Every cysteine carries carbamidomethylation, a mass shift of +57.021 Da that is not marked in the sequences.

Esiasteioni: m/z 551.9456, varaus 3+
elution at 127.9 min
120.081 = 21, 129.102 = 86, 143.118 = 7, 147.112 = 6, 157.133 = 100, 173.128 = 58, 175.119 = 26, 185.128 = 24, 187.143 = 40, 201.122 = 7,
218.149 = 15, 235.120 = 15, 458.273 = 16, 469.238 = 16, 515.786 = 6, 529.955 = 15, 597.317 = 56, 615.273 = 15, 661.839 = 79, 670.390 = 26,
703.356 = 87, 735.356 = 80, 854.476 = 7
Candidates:
1. ALM[Oxidation]EYDETLRGALR | probable
Mods: oxidation on M3; Chemical formula: C70H116N20O24S; Monoisotopic mass: 1652.8192 Da; Explained intensity: 59%; Backbone bonds with an ion: 6 of 13; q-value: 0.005; Protein: Small ribosomal subunit protein uS9 (rpsI, Q88N96); Species: Pseudomonas putida; Measured neutral mass: 1652.815 Da
Annotation: 157.13 = a2, 175.12 = y1, 185.13 = b2, 458.27 = y8²⁺, 515.79 = y9²⁺, 597.32 = y10²⁺, 661.84 = y11²⁺, 703.36 = y12-CH4SO²⁺, 735.36 = y12²⁺

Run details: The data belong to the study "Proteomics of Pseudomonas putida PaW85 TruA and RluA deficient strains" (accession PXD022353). This one is from Pseudomonas putida KT2440. Experimental condition: strain: PaW85 (KT2440 isogenic); material: whole cells; genotype: truA deletion; medium: M9 glucose + casamino acids; time: mid-log phase. Digestion of the proteins employed trypsin. Instrument | LTQ Orbitrap XL.